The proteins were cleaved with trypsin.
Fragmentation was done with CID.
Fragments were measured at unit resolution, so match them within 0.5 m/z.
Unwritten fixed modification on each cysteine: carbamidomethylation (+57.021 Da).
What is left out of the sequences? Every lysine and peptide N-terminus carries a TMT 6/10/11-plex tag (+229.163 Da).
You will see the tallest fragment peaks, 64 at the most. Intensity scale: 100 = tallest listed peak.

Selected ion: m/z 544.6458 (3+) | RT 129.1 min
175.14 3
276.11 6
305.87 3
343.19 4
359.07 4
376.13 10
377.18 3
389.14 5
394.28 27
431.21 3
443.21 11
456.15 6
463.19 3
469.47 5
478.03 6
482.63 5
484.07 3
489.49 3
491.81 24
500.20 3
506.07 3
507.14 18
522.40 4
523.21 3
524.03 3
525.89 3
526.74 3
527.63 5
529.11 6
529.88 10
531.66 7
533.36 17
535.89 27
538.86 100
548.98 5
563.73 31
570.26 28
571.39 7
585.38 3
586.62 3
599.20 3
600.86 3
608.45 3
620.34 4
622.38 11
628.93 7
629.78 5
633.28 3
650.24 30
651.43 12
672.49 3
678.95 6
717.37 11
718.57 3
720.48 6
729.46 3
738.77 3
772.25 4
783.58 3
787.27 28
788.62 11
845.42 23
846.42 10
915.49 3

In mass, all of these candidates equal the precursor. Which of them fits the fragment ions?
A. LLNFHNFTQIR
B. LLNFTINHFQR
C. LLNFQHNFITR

LLNFQHNFITR, option C. Count the b and y ions that match: 10 for A, 8 for B and 19 for C.

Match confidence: 0.99
What each peak is: y(1) at 175.14; y(2) at 276.11; y(3) at 389.14; y(5) at 650.24; y(6) at 787.27; y(6)++ at 394.28; y(7) at 915.49; y(8)++ at 531.66; b(1) at 343.19; b(2) at 456.15; b(3) at 570.26; b(4) at 717.37; b(5) at 845.42; b(6)++ at 491.81; b(8)++ at 622.38; b(9)++ at 678.95; b(10)++ at 729.46; prec-H2O+++ at 538.86; b(3) M+1 at 571.39; y(5) M+1 at 651.43; b(5) M+1 at 846.42